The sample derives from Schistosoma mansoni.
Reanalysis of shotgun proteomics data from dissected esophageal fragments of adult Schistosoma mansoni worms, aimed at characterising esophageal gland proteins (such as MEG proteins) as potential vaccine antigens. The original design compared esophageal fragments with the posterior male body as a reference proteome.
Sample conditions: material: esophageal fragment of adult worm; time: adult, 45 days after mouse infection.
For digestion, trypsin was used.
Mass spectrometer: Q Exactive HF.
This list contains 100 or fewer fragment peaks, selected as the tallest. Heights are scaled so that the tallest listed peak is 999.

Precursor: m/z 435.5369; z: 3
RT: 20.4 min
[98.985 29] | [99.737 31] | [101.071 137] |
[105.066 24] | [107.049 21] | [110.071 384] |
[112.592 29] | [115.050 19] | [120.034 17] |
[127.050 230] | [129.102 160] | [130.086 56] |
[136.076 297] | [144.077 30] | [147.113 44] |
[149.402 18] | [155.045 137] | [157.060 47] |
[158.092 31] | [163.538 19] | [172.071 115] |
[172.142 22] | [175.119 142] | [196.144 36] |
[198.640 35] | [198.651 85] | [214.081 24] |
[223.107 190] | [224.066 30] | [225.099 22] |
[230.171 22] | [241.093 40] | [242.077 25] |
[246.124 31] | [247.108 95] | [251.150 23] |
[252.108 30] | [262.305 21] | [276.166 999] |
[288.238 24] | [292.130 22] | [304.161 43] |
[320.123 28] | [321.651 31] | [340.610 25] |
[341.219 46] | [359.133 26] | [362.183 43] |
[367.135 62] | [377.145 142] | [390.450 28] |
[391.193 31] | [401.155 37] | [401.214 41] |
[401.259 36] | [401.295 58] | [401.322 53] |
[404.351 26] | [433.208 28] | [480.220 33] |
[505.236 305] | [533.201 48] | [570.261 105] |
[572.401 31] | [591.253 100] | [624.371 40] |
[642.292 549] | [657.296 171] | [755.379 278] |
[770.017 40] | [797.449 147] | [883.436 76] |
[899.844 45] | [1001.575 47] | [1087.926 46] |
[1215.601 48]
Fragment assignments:
m/z 175.119: y1 +R
m/z 276.166: y2 +T
m/z 391.193: y3 +D
m/z 505.236: y4 +N
m/z 642.292: y5 +H
m/z 321.651: y5++
m/z 755.379: y6 +L
m/z 883.436: y7 +Q
m/z 172.071: b2 +GN
m/z 158.092: y1-NH3
m/z 155.045: b2-NH3
m/z 241.093: b3-H2O
m/z 242.077: b3-NH3
m/z 533.201: b5-NH3
m/z 144.077: a2
m/z 251.150: int(LH)
m/z 252.108: int(HN)
m/z 292.130: int(YQ)
m/z 367.135: int(HND)
m/z 480.220: int(LHND)
m/z 101.071: immonium Q
m/z 110.071: immonium H
m/z 136.076: immonium Y
Match: GNSYQLHNDTR
Match confidence: secure, 99%
Close rivals: none close
Modified residues: none | Error: -1.3 ppm | Explained intensity: 57% | Observed mass: 1303.589 Da | Stretches of unproven order: G1-N2, S3-Y4